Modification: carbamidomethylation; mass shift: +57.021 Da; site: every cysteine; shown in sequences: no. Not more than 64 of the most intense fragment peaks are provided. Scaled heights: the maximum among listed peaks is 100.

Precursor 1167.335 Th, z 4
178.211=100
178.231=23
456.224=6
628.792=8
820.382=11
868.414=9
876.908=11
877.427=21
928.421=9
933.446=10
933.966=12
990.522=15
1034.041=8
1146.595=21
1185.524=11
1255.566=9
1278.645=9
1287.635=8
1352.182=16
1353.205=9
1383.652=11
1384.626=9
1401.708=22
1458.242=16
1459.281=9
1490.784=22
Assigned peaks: 456.224 -> internal QQAQ | 820.382 -> b14++ | 868.414 -> b15-NH3++ | 876.908 -> b15++ | 877.427 -> y6 | 928.421 -> b8 | 933.446 -> b16++ | 990.522 -> y7 | 1146.595 -> y9 | 1255.566 -> b11 | 1278.645 -> y22-NH3++ | 1383.652 -> b12 | 1490.784 -> y13
Likeliest peptide: ANSHFIEEQQAQQQLIVEQQDEQLELVSGSIGVLK(gg)NMSQR
Estimated probability: 90%
Modified residues: a diglycine remnant of ubiquitin on K35
Molecular formula: C197H321N59O70S
Monoisotopic mass: 4665.3093 Da
Intensity explained: 39%
Bond coverage: 10 of 39
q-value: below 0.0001
Organism: Homo sapiens
Order not shown by the fragments: A1-E8, Q9-A11, V17-V27, S28-I31, G32-V33, K35-R40

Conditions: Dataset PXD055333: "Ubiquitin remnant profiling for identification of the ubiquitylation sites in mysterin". Species sampled: Homo sapiens. The sample: strain: HEK293T; material: cells; genotype: mysterin RING finger and RZ finger mutant (H4014N/H4509A) overexpression; extract: K-ε-GG ubiquitin remnant peptide enrichment. The proteins were cleaved with trypsin. Instrument used: Orbitrap Fusion Lumos. Fragmentation used: HCD.